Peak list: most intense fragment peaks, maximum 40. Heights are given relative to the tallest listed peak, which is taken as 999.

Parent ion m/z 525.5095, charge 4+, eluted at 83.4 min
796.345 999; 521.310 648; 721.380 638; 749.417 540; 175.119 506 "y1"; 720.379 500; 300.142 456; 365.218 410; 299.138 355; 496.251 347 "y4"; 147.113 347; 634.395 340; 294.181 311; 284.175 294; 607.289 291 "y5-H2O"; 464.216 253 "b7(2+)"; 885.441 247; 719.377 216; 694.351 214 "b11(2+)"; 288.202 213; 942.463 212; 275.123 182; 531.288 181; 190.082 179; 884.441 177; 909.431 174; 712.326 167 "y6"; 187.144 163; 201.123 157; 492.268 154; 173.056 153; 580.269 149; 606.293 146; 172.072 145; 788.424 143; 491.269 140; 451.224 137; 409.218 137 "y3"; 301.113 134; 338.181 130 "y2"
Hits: {"[+26.0157]-RHEM[+15.9949]PPHIYAISESAYR": "15%", "[+26.0157]-RHEMP[+15.9949]PHIYAISESAYR": "10%", "[+26.0157]-RHEMPP[+15.9949]HIYAISESAYR": "10%"}
Measured neutral mass: 2098.009 Da

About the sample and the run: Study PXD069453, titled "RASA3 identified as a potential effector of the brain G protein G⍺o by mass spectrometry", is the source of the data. This one is from Mus musculus. Recorded for this sample: material: whole brain lysate immunoprecipitate; treatment: anti-Gαo IP, GTPγS; dose: 100 µM nucleotide; extract: gel plug in-gel tryptic digest. Digestion protease: trypsin. Measured on Q Exactive Plus (HCD).